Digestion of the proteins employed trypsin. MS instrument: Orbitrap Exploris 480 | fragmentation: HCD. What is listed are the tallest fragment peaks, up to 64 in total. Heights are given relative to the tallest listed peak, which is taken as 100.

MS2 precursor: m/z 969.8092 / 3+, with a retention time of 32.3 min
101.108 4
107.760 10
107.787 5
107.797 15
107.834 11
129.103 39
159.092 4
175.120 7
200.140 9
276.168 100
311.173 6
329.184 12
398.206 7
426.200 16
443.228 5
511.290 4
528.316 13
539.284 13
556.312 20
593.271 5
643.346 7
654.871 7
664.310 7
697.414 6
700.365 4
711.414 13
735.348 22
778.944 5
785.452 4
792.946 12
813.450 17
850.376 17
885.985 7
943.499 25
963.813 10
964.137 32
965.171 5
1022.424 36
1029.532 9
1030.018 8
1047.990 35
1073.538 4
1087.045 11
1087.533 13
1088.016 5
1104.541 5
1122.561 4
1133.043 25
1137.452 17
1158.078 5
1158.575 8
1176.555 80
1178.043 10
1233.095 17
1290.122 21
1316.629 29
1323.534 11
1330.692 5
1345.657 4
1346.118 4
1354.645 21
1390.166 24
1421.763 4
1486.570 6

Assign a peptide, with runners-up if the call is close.
KAENISGLPLREIYWDGDDAAMADTR (confidence 99%)

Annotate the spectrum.
* 101.108 = a1
* 159.092 = imm. W
* 175.120 = y1
* 200.140 = b2
* 276.168 = y2
* 311.173 = b3-H2O
* 329.184 = b3
* 426.200 = b4-NH3
* 443.228 = b4
* 528.316 = a5
* 539.284 = b5-NH3
* 556.312 = b5
* 593.271 = y5
* 643.346 = b6
* 654.871 = b12 2+
* 664.310 = y6
* 700.365 = b7
* 711.414 = b13 2+
* 735.348 = y7
* 785.452 = a8
* 792.946 = b14 2+
* 813.450 = b8
* 850.376 = y8
* 885.985 = b15 2+
* 943.499 = b16 2+
* 963.813 = precursor-H2O 3+
* 964.137 = precursor-NH3 3+
* 1022.424 = y10
* 1029.532 = b18 2+
* 1047.990 = y18 2+
* 1087.045 = b19 2+
* 1104.541 = y19 2+
* 1122.561 = b20 2+
* 1133.043 = y20 2+
* 1137.452 = y11
* 1158.078 = b21 2+
* 1158.575 = b21 2+ iso1
* 1176.555 = y21 2+
* 1233.095 = y22 2+
* 1290.122 = y23 2+
* 1316.629 = b24 2+
* 1323.534 = y12
* 1346.118 = y24-NH3 2+
* 1354.645 = y24 2+
* 1390.166 = y25 2+

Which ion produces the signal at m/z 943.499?
The ion observed at m/z 943.499 is b16 2+. It represents the first 16 residues (KAENISGLPLREIYWD), charge 2+.

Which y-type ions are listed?
y1, y2, y5, y6, y7, y8, y10, y11, y12, y18, y19, y20, y21, y22, y23, y24 and y25.

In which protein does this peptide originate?
Malonyl CoA-acyl carrier protein transacylase (fabD, Q72CN4, Nitratidesulfovibrio vulgaris), residues 38 to 63.

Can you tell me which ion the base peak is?
The ion y2 accounts for m/z 276.168: the last 2 residues (TR), charge 1+.